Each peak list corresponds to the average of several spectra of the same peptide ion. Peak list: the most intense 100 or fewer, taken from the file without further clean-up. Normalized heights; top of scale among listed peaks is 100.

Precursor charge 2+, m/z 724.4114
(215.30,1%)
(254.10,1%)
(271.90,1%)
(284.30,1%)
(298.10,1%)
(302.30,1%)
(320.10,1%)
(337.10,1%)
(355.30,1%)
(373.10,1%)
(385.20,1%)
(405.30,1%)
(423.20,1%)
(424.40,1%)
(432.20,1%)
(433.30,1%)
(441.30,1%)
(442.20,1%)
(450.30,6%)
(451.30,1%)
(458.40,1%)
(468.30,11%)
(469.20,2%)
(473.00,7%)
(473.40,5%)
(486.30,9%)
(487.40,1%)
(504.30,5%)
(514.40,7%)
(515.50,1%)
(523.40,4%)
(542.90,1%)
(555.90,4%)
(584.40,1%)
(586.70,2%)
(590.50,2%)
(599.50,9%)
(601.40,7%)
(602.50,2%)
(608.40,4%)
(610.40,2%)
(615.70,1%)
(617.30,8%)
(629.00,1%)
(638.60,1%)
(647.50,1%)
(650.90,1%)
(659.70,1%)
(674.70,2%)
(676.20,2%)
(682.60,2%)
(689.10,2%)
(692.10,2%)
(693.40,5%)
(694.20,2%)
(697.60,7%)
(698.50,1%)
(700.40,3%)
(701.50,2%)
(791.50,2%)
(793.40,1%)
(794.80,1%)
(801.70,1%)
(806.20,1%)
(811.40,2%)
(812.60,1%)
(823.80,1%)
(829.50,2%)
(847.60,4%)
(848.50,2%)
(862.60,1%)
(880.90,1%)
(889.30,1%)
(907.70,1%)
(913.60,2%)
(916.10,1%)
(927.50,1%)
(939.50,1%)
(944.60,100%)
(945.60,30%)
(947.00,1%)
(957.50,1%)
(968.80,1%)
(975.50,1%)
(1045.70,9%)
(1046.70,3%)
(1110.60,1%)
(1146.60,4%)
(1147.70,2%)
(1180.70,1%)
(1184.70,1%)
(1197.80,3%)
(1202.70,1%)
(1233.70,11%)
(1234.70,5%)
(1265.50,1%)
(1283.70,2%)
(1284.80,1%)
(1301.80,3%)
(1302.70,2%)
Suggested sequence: TLSTTPFVQQVVK, confident, 99%
Elemental formula: C66H110N16O20 | Monoisotopic mass: 1446.8082 Da | Cleavages seen: 7 of 12 | From protein: Glutathione-independent glyoxalase DJ-1 (hsp3106, Q10356) | Protein positions: 85-97 | Stretches of unproven order: T1-L2, P6-F7, V8-Q9, Q10-V12
Fragment ions: 473.40 [y4] | 700.40 [y6] | 944.60 [y8] | 473.00 [y8++] | 1045.70 [y9] | 523.40 [y9++] | 1146.60 [y10] | 1233.70 [y11] | 617.30 [y11++] | 504.30 [b5] | 1301.80 [b12] | 514.40 [y9-H2O++] | 608.40 [y11-H2O++] | 486.30 [b5-H2O] | 829.50 [b8-H2O] | 487.40 [b5-H2O isotope] | 701.50 [y6 isotope] | 945.60 [y8 isotope] | 1046.70 [y9 isotope] | 1147.70 [y10 isotope] | 1234.70 [y11 isotope] | 1302.70 [b12 isotope]

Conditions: This one is from Schizosaccharomyces pombe. Dissociation method: CID. MS2 resolution: low (0.5 m/z tolerance).